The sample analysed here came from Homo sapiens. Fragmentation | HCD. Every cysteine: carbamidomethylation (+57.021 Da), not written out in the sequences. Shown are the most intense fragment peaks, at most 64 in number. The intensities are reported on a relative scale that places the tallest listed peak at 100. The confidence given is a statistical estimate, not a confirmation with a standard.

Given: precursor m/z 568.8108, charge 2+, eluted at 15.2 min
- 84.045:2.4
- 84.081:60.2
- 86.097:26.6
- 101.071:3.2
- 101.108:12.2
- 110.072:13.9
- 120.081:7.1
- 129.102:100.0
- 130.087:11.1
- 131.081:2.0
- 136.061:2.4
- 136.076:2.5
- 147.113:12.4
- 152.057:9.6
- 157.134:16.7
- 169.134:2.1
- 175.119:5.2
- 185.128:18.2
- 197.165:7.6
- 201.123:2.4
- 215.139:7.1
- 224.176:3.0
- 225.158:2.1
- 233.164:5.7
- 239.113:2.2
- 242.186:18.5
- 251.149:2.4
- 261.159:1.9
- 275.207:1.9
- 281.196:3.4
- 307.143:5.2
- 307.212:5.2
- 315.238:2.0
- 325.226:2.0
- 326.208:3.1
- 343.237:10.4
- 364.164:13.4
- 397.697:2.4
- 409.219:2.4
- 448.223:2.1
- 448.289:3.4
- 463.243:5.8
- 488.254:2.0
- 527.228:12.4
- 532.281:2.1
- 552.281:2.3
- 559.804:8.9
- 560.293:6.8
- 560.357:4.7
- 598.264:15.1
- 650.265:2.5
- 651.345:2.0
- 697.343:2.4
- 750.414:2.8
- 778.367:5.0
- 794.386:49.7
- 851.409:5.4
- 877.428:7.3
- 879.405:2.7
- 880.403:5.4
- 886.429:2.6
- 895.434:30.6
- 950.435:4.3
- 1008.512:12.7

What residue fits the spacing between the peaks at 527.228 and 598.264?
The gap equals 71.036 and corresponds to alanine (A), which has a residue mass of 71.037.

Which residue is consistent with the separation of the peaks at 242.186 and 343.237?
For a gap of 101.051, the match is threonine (T), with residue mass 101.048.

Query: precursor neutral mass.
1135.607 Da, which is the difference m/z − 1.00728 multiplied by 2.

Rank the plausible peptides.
KLTPVAYGCK, firm, 99%

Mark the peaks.
84.08 = imm(K-NH3), 86.10 = imm(L/I), 101.11 = a1, 129.10 = y1-H2O, 130.09 = y1-NH3, 136.08 = imm(Y), 147.11 = y1, 215.14 = LT internal, 224.18 = b2-H2O, 225.16 = b2-NH3, 242.19 = b2, 307.14 = y2, 315.24 = a3, 325.23 = b3-H2O, 326.21 = b3-NH3, 343.24 = b3, 364.16 = y3, 397.70 = y7^2, 448.22 = y8^2, 527.23 = y4, 559.80 = precursor-H2O^2, 560.29 = precursor-NH3^2, 598.26 = y5, 794.39 = y7, 877.43 = y8-H2O, 895.43 = y8, 1008.51 = y9

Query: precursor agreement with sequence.
Theory gives m/z 568.8103; the error is then +1.0 ppm.

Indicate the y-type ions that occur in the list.
y1, y2, y3, y4, y5, y7, y8 and y9.